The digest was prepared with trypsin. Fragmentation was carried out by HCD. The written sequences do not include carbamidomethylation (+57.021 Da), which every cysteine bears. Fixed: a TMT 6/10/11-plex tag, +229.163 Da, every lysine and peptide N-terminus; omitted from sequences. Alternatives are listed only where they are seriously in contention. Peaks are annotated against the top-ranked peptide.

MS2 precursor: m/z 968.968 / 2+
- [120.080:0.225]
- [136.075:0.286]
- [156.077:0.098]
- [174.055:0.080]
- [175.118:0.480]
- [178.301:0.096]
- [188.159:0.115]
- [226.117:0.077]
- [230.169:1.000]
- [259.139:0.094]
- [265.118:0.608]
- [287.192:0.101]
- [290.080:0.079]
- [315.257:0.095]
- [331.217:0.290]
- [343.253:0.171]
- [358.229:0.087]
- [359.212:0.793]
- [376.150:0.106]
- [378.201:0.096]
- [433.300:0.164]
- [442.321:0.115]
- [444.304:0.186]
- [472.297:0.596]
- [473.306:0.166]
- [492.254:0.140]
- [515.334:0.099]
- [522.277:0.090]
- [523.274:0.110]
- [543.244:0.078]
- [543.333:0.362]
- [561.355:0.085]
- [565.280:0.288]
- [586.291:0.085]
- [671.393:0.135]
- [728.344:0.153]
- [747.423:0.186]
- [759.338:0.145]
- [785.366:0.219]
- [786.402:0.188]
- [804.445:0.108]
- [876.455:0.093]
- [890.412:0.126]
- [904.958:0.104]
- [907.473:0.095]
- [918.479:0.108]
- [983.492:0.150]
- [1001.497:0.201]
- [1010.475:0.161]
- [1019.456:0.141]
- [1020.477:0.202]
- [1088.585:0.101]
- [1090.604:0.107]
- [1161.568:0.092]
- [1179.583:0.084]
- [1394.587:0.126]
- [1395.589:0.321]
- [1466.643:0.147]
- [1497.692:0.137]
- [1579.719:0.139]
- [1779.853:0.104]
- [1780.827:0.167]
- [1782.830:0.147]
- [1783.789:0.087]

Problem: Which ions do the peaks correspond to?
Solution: 175.118 (y1 +R), 586.291 (y4 +FYT), 890.412 (y6 +NW(+3.99)), 1019.456 (y7 +E), 1394.587 (y10 +PYD), 359.212 (b1 +E), 472.297 (b2 +L), 543.333 (b3 +A), 918.479 (b6 +PYD), 1161.568 (b8 +EN), 259.139 (y2-NH3), 759.338 (y5-NH3), 331.217 (a1), 444.304 (a2), 515.334 (a3), 376.150 (int(PYD)), 120.080 (immonium F), 136.075 (immonium Y), 230.169 (tag ion)

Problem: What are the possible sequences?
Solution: ELAPYDENW(+3.99)FYTR
ID confidence: fairly high, 90%

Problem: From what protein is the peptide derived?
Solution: Small ribosomal subunit protein eS19 (RPS19, P39019, Homo sapiens), residues 44 to 56 (shared; other genes: 1).

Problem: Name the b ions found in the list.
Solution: b1, b2, b3, b6 and b8.